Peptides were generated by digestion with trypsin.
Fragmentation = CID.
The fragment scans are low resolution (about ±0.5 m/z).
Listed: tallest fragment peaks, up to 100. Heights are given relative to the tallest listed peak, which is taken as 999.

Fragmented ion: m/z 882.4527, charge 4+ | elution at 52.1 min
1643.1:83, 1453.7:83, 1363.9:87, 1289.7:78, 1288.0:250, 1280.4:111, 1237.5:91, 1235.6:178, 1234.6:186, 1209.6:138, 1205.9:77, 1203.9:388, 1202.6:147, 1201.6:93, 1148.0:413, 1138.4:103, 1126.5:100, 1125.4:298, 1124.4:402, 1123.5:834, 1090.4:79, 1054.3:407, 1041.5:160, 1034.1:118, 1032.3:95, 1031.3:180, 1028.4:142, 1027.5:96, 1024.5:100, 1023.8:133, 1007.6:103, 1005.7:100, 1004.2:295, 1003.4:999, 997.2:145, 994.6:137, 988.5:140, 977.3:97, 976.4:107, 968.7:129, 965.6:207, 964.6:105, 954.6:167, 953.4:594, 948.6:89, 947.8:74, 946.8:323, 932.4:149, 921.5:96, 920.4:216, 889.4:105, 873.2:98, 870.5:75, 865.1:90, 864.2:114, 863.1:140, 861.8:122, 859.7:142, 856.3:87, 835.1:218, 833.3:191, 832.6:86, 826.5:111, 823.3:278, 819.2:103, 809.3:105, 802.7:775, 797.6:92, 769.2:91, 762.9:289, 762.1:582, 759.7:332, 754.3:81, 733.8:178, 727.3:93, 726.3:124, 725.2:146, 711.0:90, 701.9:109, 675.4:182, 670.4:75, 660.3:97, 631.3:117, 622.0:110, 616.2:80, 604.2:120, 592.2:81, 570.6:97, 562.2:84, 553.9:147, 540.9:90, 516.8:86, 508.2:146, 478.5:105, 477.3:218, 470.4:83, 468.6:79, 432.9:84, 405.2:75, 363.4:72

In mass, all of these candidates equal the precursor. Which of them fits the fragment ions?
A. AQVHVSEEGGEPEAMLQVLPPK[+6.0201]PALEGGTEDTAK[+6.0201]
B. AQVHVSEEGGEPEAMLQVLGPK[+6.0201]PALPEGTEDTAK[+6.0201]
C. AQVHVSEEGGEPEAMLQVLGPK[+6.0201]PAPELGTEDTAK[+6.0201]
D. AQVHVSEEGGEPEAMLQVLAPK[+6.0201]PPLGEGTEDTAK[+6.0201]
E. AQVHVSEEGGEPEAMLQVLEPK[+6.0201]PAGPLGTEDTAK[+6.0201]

Which one? B, AQVHVSEEGGEPEAMLQVLGPK[+6.0201]PALPEGTEDTAK[+6.0201].

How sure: 99%
Explained peaks:
  562.2 b11^2
  604.2 b6-18
  670.4 y6
  675.4 b13^2
  711.0 b14^2
  762.1 y15^2
  856.3 y8
  920.4 b9-17 or y27-18^3
  932.4 y18^2
  946.8 b18^2
  953.4 y9
  976.4 b10-18
  988.5 y19^2
  1003.4 b19^2
  1054.3 y20^2
  1123.5 b11
  1124.4 b11 iso1
  1202.6 y23^2 or b12-18
  1234.6 y12
  1235.6 y12 iso1
  1288.0 b25^2